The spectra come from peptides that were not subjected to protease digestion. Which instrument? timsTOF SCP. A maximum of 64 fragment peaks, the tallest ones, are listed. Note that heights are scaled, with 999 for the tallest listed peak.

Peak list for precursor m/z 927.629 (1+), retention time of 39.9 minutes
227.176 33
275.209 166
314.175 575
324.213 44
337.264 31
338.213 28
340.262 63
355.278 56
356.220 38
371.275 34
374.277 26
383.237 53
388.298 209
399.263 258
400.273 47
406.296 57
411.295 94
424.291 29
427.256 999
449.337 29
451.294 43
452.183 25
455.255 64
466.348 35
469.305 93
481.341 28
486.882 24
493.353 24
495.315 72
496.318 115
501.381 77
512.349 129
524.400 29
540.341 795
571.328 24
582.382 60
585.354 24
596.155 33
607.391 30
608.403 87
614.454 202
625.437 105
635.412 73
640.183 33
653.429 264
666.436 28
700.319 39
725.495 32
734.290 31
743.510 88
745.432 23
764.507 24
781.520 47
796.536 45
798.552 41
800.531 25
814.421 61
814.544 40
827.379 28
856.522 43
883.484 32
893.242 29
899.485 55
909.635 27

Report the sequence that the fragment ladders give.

The precursor sits at m/z 927.629 with charge 1+, so the neutral mass is 926.622 Da.

y series, C-terminal residue first, counted from water plus a proton (19.018):
y2 275.209: +256.191 = maybe K + K
y3 388.298: +113.089 = L/I
y4 501.381: +113.083 = L/I
y5 614.454: +113.073 = L/I
y6 743.510: +129.056 = E
y7 814.544: +71.034 = A
Mass difference, last y ion to MH+: 113.09 = L/I

The b-ion series, read from the N-terminus, with a start of 1.007 (one proton):
b ion 314.175: +313.168 = a gap (residues unknown)
b ion 427.256: +113.081 = L/I
b ion 540.341: +113.085 = L/I
b ion 653.429: +113.088 = L/I
b ion 781.520: +128.091 = K
(MH+ - H2O) less the final b ion: 128.10 = K

The matching sequence is LAEILLKK, which has a calculated mass of 926.616 Da. Caveat: nothing in these steps tells L from I.

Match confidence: near certain, 99%
Fragment annotation:
internal IL	227.176
y2	275.209
b3	314.175
internal EIL-H2O	338.213
internal ILL	340.262
internal LLK	355.278
internal EIL	356.220
y3	388.298
a4	399.263
a4 isotope	400.273
b4	427.256
internal EILL	469.305
y4	501.381
a5	512.349
b5	540.341
y5	614.454
a6	625.437
b6-H2O	635.412
b6	653.429
y6-H2O	725.495
y6	743.510
b7-NH3	764.507
b7	781.520
y7-H2O	796.536
y7	814.544
parent-H2O	909.635